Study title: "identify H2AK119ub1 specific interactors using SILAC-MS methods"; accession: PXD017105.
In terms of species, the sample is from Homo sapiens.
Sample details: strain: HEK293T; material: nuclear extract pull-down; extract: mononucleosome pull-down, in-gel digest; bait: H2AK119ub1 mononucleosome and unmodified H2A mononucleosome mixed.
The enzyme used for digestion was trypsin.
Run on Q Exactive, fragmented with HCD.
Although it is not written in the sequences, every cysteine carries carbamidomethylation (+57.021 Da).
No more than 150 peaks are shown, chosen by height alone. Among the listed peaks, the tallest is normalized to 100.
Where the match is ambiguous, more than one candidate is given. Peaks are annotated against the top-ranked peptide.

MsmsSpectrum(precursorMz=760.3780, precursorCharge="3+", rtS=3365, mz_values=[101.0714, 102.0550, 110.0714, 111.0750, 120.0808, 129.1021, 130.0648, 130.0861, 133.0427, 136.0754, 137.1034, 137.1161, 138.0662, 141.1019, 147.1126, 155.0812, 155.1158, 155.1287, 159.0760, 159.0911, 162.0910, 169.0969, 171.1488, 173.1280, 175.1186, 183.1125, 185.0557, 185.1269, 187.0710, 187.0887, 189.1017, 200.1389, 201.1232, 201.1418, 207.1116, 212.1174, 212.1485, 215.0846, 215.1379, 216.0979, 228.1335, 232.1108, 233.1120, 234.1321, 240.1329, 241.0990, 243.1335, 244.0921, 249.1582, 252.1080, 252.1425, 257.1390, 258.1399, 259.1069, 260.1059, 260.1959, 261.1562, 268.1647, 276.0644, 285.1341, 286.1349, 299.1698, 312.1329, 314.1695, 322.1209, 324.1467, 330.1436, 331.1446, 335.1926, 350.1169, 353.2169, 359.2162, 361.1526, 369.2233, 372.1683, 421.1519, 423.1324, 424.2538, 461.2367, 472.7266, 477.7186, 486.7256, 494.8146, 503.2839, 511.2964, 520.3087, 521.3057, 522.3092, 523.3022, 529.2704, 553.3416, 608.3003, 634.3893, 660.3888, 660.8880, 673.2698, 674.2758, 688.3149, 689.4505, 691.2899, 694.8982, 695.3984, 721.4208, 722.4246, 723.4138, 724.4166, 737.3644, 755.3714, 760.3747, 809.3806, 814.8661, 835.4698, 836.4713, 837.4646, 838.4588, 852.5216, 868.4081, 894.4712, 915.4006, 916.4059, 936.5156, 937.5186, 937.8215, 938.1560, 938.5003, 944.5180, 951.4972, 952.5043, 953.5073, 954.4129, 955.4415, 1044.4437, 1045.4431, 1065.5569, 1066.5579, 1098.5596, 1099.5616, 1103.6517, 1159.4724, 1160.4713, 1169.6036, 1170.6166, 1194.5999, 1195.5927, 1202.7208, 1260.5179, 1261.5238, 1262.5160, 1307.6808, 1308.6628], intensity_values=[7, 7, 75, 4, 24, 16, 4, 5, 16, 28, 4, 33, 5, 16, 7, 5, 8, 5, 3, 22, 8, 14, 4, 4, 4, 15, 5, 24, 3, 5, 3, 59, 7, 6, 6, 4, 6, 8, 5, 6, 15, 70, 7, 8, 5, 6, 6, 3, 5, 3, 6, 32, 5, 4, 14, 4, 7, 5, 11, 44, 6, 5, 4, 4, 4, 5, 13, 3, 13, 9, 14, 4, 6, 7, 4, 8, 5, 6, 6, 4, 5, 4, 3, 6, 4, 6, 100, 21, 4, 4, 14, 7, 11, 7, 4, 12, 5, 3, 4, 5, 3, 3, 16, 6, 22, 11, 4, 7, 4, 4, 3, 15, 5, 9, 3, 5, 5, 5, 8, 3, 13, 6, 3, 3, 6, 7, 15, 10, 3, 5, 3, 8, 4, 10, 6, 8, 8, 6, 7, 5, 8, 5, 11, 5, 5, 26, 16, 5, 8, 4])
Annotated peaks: 102.0550 is immonium E, 110.0714 is immonium H, 111.0750 is immonium H 13C, 120.0808 is immonium F, 136.0754 is immonium Y, 159.0911 is immonium W, 185.1269 is y1, 240.1329 is int APA, 257.1390 is a2, 258.1399 is a2 13C, 261.1562 is y5^2+, 285.1341 is b2, 286.1349 is b2 13C, 353.2169 is y3, 372.1683 is b3, 424.2538 is y4, 477.7186 is b7-18^2+, 486.7256 is b7^2+, 521.3057 is y5, 522.3092 is y5 13C, 634.3893 is y6, 673.2698 is b5, 674.2758 is b5 13C, 721.4208 is y7, 722.4246 is y7 13C, 760.3747 is parent^3+, 809.3806 is b6, 835.4698 is y8, 836.4713 is y8 13C, 936.5156 is y9, 937.5186 is y9 13C, 955.4415 is b16-17^2+, 1065.5569 is y10, 1066.5579 is y10 13C, 1194.5999 is y11, 1195.5927 is y11 13C, 1307.6808 is y12
Interpretation: HFSWDK[Label:13C(6)15N(2)]YLEETNSLPAPAR[Label:13C(6)15N(4)] (confidence 0.99)
Mods: a heavy SILAC label on K6 and a heavy SILAC label on R19 | Monoisotopic mass: 2278.1137 Da | Error: -0.7 ppm | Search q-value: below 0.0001 | Protein: Lethal(3)malignant brain tumor-like protein 3 (L3MBTL3, Q96JM7) | Residues: 447-465 | Organism: Homo sapiens | Measured neutral mass: 2278.112 Da